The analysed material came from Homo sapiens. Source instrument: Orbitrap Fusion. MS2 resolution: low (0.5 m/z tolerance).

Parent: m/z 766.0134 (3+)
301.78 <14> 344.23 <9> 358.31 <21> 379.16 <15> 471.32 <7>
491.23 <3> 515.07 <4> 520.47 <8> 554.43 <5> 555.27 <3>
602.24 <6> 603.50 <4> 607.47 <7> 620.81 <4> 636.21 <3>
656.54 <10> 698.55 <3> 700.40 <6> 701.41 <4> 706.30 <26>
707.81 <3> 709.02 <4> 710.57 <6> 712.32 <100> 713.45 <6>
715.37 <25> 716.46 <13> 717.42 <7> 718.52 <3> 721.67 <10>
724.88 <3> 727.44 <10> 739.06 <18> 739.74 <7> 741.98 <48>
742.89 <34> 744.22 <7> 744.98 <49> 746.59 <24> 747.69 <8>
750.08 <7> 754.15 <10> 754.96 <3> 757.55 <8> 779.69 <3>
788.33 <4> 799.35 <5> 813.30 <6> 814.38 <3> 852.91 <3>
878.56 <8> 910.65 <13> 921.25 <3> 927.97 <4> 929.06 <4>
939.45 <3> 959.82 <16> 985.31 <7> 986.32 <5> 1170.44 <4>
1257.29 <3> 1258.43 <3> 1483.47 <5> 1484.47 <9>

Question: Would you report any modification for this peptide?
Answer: Yes, a TMT 6/10/11-plex tag on the N-terminus, phosphorylation on S3 and oxidation on M14.

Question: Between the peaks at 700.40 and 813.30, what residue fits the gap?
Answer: Peak-to-peak difference 112.90; matches leucine or isoleucine (L/I), residue mass 113.08.

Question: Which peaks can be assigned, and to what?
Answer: 379.16 (y3+ +GFR), 985.31 (y9+), 1170.44 (y11+ +GQ), 1483.47 (y14+ +PES), 741.98 (y14++), 700.40 (b3+ +(tmt)-RFS(ph)), 813.30 (b4+ +I), 520.47 (b6++ +PE), 656.54 (b9++ +SGQ), 959.82 (b15++), 602.24 (b3-H3PO4+), 301.78 (b3-H3PO4++), 471.32 (b6-H3PO4++), 515.07 (b7-H3PO4++), 607.47 (b9-H3PO4++), 636.21 (b10-H3PO4++), 779.69 (b13-H3PO4++), 852.91 (b14-H3PO4++), 358.31 (a1+ or b4-H3PO4++), 715.37 (b4-H3PO4+ or b12-H3PO4++), 910.65 (b15-H3PO4++ or b5+), 814.38 (b4+ isotope), 986.32 (y9+ isotope)

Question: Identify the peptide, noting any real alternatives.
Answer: (tmt)-RFS(ph)IPESGQGGTEM(ox)DGFR
Assignment confidence: high
Next best: none

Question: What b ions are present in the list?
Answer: b3, b4, b6, b9 and b15.

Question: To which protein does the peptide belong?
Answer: Receptor-interacting serine/threonine-protein kinase 3 (RIPK3, Q9Y572), residues 314 to 331.

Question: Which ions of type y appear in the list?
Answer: y3, y9, y11 and y14.

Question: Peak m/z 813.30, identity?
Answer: At m/z 813.30 the ion is b4+, which denotes the first 4 residues (RFSI), charge 1+.